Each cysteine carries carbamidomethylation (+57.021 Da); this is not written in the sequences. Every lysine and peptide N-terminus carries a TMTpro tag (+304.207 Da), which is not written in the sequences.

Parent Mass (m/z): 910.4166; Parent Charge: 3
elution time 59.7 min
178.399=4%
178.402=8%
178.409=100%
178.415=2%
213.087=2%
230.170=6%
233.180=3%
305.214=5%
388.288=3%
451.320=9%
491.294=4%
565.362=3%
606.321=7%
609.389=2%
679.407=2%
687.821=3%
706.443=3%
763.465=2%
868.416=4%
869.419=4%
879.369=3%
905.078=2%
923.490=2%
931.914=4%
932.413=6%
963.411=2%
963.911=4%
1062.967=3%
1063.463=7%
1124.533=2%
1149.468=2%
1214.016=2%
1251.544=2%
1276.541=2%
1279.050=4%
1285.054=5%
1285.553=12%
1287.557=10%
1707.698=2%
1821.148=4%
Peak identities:
  451.320 y1
  565.362 y2
  679.407 y3
  1124.533 y6
  687.821 y8^2
  491.294 b1
  606.321 b2
  868.416 b4
  305.214 whole tag
  869.419 b4 M+1
What it could be:
- WDFDTQEEYSEYMNNK plus a sodium ion in place of a proton (+21.982 Da), site not determined [low, 40%]

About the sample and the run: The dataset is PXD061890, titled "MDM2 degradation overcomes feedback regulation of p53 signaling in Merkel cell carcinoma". Organism(s): Homo sapiens. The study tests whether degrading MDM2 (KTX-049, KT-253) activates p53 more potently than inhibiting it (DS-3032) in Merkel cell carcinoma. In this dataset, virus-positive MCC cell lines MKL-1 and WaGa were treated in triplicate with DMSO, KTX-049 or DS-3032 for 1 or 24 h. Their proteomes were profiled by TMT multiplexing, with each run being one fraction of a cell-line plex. Proteolysis: trypsin. Spectra were recorded on Orbitrap Fusion Lumos using HCD fragmentation.